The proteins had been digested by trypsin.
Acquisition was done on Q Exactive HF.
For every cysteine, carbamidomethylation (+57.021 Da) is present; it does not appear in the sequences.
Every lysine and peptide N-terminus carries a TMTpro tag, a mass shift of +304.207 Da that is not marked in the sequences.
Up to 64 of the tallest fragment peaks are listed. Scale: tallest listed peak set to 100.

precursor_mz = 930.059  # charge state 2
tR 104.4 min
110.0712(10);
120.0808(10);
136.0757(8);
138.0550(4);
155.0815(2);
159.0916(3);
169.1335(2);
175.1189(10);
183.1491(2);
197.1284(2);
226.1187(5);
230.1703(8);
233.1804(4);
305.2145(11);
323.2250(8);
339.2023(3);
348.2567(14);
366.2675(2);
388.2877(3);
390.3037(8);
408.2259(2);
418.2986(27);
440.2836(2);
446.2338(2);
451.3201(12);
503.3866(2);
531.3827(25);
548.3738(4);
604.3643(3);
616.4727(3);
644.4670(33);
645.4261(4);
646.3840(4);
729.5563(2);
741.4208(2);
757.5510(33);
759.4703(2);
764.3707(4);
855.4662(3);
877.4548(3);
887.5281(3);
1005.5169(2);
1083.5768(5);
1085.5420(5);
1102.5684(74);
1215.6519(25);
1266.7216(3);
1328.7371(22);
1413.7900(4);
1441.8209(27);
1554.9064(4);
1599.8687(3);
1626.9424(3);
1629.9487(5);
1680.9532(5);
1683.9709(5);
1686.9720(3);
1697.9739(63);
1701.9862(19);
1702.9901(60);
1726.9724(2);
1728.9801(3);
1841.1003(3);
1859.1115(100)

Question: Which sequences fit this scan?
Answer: LLLLPQLSACSALR
Posterior probability: 0.99

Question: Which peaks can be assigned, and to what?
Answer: 175.12: y1 | 764.37: y7 | 877.45: y8 | 1005.52: y9 | 1102.57: y10 | 1215.65: y11 | 1328.74: y12 | 1441.82: y13 | 418.30: b1 | 531.38: b2 | 644.47: b3 | 757.55: b4 | 1085.54: y10-NH3 | 390.30: a1 | 503.39: a2 | 616.47: a3 | 729.56: a4 | 1859.11: p | 226.12: PQ internal | 339.20: LPQ internal | 305.21: intact tag

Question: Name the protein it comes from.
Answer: Phosphoribosyl pyrophosphate synthetase-associated protein 1, isoform CRA_a (Prpsap1, A6HKW7), residues 5 to 18.